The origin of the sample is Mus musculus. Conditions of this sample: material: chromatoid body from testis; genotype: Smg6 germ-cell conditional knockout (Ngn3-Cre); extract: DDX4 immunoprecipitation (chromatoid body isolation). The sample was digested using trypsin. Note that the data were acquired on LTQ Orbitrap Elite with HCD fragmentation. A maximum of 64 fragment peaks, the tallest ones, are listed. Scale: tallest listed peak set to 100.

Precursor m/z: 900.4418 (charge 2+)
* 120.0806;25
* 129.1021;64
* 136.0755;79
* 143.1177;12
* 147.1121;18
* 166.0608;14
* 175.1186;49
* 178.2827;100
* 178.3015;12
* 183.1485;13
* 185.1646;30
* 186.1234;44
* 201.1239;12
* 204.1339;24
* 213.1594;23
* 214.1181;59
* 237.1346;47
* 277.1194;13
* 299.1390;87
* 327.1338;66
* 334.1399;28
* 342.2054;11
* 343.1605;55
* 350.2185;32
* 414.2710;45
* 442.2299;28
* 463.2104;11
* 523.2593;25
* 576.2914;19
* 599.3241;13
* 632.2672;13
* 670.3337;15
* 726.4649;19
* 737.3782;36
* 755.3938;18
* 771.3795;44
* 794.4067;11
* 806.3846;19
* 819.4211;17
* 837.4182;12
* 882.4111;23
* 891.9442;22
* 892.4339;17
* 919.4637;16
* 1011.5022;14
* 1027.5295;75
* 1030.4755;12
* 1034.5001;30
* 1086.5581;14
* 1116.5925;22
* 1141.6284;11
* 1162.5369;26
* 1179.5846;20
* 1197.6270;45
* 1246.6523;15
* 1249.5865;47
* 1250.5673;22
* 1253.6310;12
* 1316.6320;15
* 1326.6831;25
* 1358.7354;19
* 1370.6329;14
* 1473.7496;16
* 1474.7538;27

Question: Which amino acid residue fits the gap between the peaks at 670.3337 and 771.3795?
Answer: Gap 101.0458: threonine (T), residue mass 101.0477.

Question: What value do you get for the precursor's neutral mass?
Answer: In daltons, 1798.869, from (m/z − 1.00728) × 2.

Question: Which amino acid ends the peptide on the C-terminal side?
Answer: R, that is, arginine.

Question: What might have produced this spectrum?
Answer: YYFEGIKQTFGYGAR
Posterior probability: 99%
Not ruled out: none

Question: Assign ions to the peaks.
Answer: 299.1390 [a2], 136.0755 [Y immonium], 1027.5295 [y9], 327.1338 [b2], 175.1186 [y1], 1197.6270 [y11], 771.3795 [y7], 737.3782 [y13++], 334.1399 [internal FEG], 1474.7538 [y13 iso1], 1326.6831 [y12], 523.2593 [y5], 120.0806 [F immonium], 882.4111 [y8-NH3], 1473.7496 [y13], 1316.6320 [b11-H2O], 670.3337 [y6], 1011.5022 [b8-H2O], 599.3241 [y11++]

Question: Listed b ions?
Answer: b2.